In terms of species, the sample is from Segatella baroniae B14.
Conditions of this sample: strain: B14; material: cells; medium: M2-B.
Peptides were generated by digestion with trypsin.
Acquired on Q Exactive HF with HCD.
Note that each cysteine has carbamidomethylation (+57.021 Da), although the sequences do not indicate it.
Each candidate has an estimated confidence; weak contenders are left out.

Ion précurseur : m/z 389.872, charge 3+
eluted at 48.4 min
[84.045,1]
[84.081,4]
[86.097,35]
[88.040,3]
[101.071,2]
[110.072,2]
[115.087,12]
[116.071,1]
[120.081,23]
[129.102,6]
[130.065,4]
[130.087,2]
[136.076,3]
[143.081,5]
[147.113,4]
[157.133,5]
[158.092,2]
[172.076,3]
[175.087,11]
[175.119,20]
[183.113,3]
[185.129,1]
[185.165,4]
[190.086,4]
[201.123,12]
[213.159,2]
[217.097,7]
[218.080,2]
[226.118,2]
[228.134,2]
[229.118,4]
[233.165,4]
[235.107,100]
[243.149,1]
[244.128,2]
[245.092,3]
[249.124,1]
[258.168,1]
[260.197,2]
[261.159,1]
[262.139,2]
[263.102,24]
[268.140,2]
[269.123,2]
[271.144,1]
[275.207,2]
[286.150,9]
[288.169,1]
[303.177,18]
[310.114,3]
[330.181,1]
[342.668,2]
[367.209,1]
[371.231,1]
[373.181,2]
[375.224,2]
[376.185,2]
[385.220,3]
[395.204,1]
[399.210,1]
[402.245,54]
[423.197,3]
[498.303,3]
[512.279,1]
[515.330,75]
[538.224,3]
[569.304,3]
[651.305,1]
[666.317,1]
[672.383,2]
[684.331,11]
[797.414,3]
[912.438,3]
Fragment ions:
ion	m/z
y1 +K	147.113
y2 +D	262.139
y3 +L	375.224
y4 +H	512.279
y5 +G	569.304
y6 +D	684.331
y6++	342.668
y7 +L	797.414
y7++	399.210
y8 +D	912.438
b2 +AA	143.081
y1-H2O	129.102
y1-NH3	130.087
y2-H2O	244.128
y6-H2O	666.317
a2	115.087
K-NH3 immonium	84.081
L/I immonium	86.097
D immonium	88.040
H immonium	110.072
Assignment: AALDLDGHLDK
Confidence: 0.99
Next best: none
PTMs: none
Share of listed intensity explained: 19%
Cleavages seen: 9 of 10
Protein match: TonB-dependent siderophore receptor (PBR_0438, D8DUF8)
Residues: 201-211
Protein's organism: Segatella baroniae
Observed mass: 1166.594 Da
Order not fixed by the main ion series: none